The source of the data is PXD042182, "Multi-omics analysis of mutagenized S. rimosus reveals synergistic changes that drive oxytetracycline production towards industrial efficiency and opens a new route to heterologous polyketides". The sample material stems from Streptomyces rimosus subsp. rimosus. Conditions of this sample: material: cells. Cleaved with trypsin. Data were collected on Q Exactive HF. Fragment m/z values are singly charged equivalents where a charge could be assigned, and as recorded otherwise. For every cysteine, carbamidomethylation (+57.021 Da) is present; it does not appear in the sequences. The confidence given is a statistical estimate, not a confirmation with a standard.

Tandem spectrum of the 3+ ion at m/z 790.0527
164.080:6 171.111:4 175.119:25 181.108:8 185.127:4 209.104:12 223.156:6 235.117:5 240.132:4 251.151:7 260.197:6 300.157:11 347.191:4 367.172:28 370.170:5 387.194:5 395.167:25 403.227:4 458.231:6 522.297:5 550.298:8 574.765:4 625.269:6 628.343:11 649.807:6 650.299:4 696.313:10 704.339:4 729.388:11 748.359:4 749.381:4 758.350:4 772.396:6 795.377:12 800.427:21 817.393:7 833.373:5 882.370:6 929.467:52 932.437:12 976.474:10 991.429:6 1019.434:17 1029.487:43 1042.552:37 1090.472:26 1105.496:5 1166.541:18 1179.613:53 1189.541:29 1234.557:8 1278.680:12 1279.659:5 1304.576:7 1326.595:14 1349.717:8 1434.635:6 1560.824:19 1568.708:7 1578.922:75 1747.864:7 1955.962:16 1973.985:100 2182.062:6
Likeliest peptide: ADAHPEFNHAVHIEATGLAPDR, probability 99%
PTMs: none
Precursor error: +0.3 ppm
Backbone bonds with an ion: 14 of 21
Source protein: Alkaline phosphatase D (phoD1, A0ABY3Z940)
Organism: Streptomyces rimosus
Neutral mass: 2367.136 Da
Residues whose order the peaks leave open: A1-D2, A3-H4, P5-N8, G17-L18, P20-D21
Ion assignments: 171.11 = int. AV, 175.12 = y1, 181.11 = int. AH-CO, 185.13 = int. LA, 209.10 = int. AH, 223.16 = int. HI-CO, 235.12 = int. HP, 251.15 = int. HI, 367.17 = a4, 370.17 = y3-NH3, 387.19 = y3, 395.17 = b4, 458.23 = y4, 625.27 = int. PEFNH, 628.34 = y6, 696.31 = int. PEFNHA, 729.39 = y7, 800.43 = y8, 882.37 = b8, 929.47 = y9, 1019.43 = b9, 1042.55 = y10, 1090.47 = b10, 1179.61 = y11, 1189.54 = b11, 1278.68 = y12, 1326.60 = b12, 1349.72 = y13, 1568.71 = b14, 1955.96 = y18-H2O, 1973.99 = y18, 2182.06 = y20